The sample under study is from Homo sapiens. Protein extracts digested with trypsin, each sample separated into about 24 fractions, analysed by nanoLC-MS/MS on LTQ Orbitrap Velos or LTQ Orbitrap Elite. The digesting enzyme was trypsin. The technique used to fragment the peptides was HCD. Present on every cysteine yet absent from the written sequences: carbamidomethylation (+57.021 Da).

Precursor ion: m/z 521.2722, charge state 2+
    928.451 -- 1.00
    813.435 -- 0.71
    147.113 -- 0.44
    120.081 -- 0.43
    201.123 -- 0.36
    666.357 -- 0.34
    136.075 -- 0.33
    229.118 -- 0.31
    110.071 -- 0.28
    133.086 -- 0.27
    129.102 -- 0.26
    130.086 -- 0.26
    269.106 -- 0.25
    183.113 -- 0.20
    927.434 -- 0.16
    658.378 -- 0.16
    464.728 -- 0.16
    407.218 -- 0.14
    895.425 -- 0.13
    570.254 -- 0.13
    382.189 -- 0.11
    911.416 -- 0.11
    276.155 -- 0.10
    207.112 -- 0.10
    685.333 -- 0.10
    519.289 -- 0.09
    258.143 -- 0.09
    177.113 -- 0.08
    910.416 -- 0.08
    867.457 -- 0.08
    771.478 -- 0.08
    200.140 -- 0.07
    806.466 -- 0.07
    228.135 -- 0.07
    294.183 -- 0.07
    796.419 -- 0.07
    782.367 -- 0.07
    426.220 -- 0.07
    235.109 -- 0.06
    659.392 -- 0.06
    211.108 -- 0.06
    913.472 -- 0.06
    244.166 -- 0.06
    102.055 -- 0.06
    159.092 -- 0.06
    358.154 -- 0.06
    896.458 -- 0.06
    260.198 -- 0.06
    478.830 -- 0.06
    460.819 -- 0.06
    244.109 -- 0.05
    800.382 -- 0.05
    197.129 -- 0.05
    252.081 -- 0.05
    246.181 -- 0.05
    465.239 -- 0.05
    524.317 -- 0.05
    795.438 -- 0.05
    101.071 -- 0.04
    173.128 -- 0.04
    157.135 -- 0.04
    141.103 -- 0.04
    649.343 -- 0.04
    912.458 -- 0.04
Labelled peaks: 102.055 -> imm. E | 120.081 -> imm. F | 129.102 -> y1-H2O | 130.086 -> y1-NH3 | 147.113 -> y1 | 201.123 -> a2 | 211.108 -> b2-H2O | 229.118 -> b2 | 258.143 -> y2-H2O | 276.155 -> y2 | 407.218 -> y6^2+ | 464.728 -> y7^2+ | 519.289 -> y4 | 666.357 -> y5 | 895.425 -> b7 | 911.416 -> y7-NH3 | 928.451 -> y7
Match: LDFFRSEK
How sure: 0.99
Molecular formula: C48H72N12O14
Calculated mass: 1040.5291 Da
Mass error: +0.7 ppm
Source protein: Plexin-B2 (PLXNB2, O15031)
Order not shown by the fragments: R5-S6